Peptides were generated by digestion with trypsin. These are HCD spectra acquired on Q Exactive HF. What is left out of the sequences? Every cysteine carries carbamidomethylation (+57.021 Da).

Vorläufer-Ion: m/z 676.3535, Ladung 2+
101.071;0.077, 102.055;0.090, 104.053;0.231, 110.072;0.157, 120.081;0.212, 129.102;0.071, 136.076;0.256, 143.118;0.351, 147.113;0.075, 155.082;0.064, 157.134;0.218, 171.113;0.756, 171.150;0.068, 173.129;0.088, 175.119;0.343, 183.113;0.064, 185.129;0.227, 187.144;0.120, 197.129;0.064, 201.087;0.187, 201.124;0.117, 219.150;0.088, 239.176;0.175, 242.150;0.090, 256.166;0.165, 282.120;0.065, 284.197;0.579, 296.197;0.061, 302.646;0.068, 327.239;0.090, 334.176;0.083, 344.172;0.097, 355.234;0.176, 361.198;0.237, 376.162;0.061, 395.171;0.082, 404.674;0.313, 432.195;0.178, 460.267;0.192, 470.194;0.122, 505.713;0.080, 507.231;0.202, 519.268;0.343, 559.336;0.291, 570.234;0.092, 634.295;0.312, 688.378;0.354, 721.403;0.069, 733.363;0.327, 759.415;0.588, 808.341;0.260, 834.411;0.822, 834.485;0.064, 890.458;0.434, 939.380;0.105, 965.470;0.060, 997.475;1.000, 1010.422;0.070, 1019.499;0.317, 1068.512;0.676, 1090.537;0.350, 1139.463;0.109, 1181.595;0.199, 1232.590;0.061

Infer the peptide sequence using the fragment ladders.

The neutral mass of the precursor (m/z 676.3535, 2+) is 1350.692 Da.

Series: y; read from: C-terminus; start: water plus a proton (19.018):
y1 175.119: +156.101 = R
y2 361.198: +186.079 = W
y4 519.268: +158.070 = a mass that would fit A + S, or G + T
y5 634.295: +115.027 = D
y6 733.363: +99.068 = V
y7 834.411: +101.048 = T
y8 997.475: +163.064 = Y
y9 1068.512: +71.037 = A
y10 1181.595: +113.083 = L/I
Whole peptide (MH+) minus the last y ion: 170.10 = a mass that would fit A + V, or G + L/I

Start at 1.007 (a proton) and follow the b series from the N-terminus:
b2 171.113: +170.106 = a mass that would fit A + V, or G + L/I
b3 284.197: +113.084 = L/I
b4 355.234: +71.037 = A

That gives [170.106]LAYTVD[158.070]WR; these steps do not settle the rest. Mass does not tell L from I, so L stands for either.

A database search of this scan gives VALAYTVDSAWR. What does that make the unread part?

170.106 Da is VA, whose residues add up to 170.106.
158.070 Da is SA, whose residues add up to 158.069.
Whole peptide: calculated 1350.693 Da, measured 1350.692.

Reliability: 99%
Explained peaks: {"997.475": "y8", "834.411": "y7", "171.113": "b2", "1068.512": "y9", "284.197": "b3", "143.118": "a2", "175.119": "y1", "519.268": "y4", "733.363": "y6", "634.295": "y5", "136.076": "Y immonium", "361.198": "y2", "185.129": "internal AL", "157.134": "internal AL-CO", "1181.595": "y10", "355.234": "b4", "256.166": "internal ALA", "201.124": "internal TV", "344.172": "y2-NH3", "327.239": "a4", "173.129": "internal TV-CO", "183.113": "internal TV-H2O"}